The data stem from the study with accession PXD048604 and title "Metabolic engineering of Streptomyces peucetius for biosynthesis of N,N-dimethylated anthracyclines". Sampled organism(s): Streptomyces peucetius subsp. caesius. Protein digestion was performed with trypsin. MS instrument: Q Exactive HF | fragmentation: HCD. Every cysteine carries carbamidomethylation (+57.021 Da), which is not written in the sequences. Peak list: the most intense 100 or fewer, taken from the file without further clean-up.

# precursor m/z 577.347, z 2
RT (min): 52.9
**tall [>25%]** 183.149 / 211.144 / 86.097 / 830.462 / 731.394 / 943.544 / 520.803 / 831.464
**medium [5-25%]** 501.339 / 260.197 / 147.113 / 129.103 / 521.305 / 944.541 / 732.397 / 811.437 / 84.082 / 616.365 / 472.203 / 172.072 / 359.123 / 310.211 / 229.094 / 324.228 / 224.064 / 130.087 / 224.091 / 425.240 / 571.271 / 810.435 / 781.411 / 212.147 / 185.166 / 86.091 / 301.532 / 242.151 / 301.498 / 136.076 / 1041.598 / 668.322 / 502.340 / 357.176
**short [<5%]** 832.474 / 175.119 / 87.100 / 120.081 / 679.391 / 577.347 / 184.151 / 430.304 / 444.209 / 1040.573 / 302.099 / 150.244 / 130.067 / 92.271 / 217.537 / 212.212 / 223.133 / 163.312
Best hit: LPLVDDAGILK (confidence 99%)
Modified residues: none; Elemental formula: C53H92N12O16; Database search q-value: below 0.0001; From protein: Inosine-5'-monophosphate dehydrogenase (guaB, A0ABY6IA49); Residues: 189-199; Protein's organism: Streptomyces peucetius; Neutral mass: 1152.679 Da; Residues the ladder does not order: none
Fragment matches: 183.149 (a2), 211.144 (b2), 86.097 (imm(L/I)), 830.462 (y8), 731.394 (y7), 943.544 (y9), 520.803 (y10^2), 831.464 (y8 13C), 501.339 (y5), 260.197 (y2), 147.113 (y1), 129.103 (y1-H2O), 521.305 (y10^2 13C), 944.541 (y9 13C), 732.397 (y7 13C), 84.082 (imm(K-NH3)), 616.365 (y6), 359.123 (internal DDAG), 310.211 (internal PLV), 324.228 (b3), 130.087 (y1-NH3), 425.240 (internal PLVD), 781.411 (b8), 212.147 (b2 13C), 242.151 (internal AGI), 502.340 (y5 13C), 357.176 (internal DAGI), 832.474 (y8 13C2), 87.100 (imm(L/I) 13C), 577.347 (p^2), 184.151 (a2 13C), 430.304 (y4), 302.099 (internal DDA)